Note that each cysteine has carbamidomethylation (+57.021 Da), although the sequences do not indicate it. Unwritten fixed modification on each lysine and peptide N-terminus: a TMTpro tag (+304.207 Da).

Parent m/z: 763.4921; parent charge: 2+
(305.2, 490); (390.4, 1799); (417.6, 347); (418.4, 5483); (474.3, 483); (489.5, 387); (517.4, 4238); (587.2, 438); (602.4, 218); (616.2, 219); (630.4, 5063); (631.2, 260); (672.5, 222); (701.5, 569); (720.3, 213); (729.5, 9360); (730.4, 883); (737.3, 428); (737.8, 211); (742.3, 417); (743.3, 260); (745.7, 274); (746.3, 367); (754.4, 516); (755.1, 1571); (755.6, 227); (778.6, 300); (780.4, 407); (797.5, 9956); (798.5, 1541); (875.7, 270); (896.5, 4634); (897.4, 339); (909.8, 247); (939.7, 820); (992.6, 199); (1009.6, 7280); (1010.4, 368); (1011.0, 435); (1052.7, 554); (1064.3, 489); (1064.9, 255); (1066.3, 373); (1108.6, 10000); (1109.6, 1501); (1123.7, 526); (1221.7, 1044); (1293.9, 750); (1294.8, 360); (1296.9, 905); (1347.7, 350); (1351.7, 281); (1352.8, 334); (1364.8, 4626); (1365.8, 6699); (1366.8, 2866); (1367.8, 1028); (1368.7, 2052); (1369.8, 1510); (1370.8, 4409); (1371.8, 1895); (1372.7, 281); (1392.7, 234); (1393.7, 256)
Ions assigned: y10 = 1108.6, y7 = 797.5, b4 = 729.5, y9 = 1009.6, b1 = 418.4, b3 = 630.4, y8 = 896.5, b2 = 517.4, a1 = 390.4, y7+i = 798.5, y10+i = 1109.6, b4+i = 730.4, b6 = 939.7, a4 = 701.5, b7 = 1052.7, b8 = 1123.7, y4 = 474.3, y7-17 = 780.4, a2 = 489.5, y8+i = 897.4, b3+i = 631.2, y9-17 = 992.6
Proposed peptide: LVLVPLLANNR 0.99
Modifications: only the fixed ones | Chemical formula: C64[13C]7H125N17[15N]2O17 | Calculated monoisotopic mass: 1524.9676 Da | Precursor error: +1.3 ppm | Explained intensity: 63% | Source protein: S-arrestin (Sag, P20443) | Protein's organism: Mus musculus

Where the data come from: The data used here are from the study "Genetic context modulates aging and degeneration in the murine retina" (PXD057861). Sample origin: Mus musculus. Conditions of this sample: material: retina; mixed conditions: nine mouse strains at 4, 12 and 18 months, both sexes, plus pooled carrier channel. Digestion was done with trypsin. Mass spectrometer Orbitrap Eclipse, fragmentation CID. Fragments were measured at unit resolution, so match them within 0.5 m/z.